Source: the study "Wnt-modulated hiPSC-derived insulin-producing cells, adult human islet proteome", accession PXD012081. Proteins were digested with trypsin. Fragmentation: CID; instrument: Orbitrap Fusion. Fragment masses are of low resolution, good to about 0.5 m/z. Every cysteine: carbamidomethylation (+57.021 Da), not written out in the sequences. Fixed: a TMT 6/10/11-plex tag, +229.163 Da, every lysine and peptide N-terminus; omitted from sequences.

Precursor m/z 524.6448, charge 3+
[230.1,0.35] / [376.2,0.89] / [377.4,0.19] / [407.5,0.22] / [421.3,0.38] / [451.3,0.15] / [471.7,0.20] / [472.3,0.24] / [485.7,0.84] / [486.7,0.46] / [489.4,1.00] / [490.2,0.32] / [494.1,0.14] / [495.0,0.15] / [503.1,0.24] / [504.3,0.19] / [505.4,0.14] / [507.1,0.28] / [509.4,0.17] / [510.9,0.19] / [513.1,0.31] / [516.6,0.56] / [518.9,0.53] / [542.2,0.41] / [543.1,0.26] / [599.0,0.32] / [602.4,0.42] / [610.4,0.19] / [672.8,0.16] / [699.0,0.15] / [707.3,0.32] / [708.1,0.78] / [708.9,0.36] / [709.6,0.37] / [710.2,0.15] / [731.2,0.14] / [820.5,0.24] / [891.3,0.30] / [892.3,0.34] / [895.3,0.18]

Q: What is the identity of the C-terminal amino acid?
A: K, lysine.

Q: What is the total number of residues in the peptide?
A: 8 residues long.

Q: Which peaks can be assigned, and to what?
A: 376.2 (y1); 377.4 (y1 isotope); 421.3 (b4^2); 472.3 (y2-NH3); 485.7 (b5^2); 489.4 (y2); 490.2 (y2 isotope); 518.9 (prec-H2O^3); 542.2 (b6^2); 599.0 (b7^2); 602.4 (y3); 731.2 (y4)

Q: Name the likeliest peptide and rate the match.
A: RYYEELLK [secure, 98%]

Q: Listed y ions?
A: y1, y2, y3 and y4.

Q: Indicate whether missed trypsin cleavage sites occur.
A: Total missed: 1 (after R1).

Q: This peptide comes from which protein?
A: Protein FAM91A1 (FAM91A1, Q658Y4), residues 62 to 69.

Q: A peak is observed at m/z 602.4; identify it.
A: For m/z 602.4, the assignment is y3: the last 3 residues (LLK), charge 1+.